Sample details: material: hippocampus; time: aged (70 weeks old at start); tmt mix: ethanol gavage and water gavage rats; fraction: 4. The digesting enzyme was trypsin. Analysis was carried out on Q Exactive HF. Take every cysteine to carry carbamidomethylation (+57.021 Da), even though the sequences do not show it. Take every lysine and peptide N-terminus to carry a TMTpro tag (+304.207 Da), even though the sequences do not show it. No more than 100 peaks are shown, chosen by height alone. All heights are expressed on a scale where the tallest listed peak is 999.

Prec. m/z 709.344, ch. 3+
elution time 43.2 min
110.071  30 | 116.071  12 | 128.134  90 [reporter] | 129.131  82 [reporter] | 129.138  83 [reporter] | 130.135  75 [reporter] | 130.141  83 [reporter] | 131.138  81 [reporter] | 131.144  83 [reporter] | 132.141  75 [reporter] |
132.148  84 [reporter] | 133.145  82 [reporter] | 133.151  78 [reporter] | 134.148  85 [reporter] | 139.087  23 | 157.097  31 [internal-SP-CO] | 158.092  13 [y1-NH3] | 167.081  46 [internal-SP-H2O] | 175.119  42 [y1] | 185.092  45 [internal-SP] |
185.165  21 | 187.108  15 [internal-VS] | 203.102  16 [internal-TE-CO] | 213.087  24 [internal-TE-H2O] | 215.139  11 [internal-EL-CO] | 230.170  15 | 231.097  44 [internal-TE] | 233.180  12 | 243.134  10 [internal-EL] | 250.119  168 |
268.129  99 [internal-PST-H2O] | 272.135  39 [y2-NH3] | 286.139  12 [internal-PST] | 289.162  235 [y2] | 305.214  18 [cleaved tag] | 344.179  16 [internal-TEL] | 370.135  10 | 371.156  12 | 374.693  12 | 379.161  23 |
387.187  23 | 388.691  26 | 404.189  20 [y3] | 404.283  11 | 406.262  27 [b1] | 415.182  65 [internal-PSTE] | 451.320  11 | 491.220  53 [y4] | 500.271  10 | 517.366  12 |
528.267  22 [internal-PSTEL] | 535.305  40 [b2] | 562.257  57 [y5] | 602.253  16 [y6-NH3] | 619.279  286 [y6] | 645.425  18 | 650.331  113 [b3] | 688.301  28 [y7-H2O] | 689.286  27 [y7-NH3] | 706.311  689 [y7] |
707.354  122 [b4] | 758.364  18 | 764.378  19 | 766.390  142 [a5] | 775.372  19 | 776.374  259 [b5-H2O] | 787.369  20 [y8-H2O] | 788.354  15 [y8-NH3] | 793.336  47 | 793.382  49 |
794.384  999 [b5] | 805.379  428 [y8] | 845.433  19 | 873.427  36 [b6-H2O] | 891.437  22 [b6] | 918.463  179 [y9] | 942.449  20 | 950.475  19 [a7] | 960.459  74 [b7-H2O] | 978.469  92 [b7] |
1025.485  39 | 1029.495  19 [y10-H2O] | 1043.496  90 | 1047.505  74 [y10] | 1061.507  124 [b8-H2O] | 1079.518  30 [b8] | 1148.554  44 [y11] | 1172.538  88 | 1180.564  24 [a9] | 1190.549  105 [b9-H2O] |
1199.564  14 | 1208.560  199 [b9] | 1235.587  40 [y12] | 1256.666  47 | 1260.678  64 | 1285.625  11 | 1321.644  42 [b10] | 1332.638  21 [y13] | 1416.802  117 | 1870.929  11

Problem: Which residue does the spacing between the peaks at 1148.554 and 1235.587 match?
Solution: The gap is 87.033, which matches serine (S), residue mass 87.032.

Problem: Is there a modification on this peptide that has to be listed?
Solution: None to report.

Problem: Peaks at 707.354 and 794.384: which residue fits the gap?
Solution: The distance between the peaks is 87.030, which fits the residue mass of serine (S), 87.032.

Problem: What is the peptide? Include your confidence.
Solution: TEDGSPSTELVSGASDNR
Assignment confidence: 99%
Competing matches: nothing close

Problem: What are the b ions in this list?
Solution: b1, b2, b3, b4, b5, b6, b7, b8, b9 and b10.

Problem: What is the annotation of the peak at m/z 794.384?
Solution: The peak at m/z 794.384 is the ion b5, which here means the first 5 residues (TEDGS), charge 1+.

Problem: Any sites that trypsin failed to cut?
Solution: No missed sites.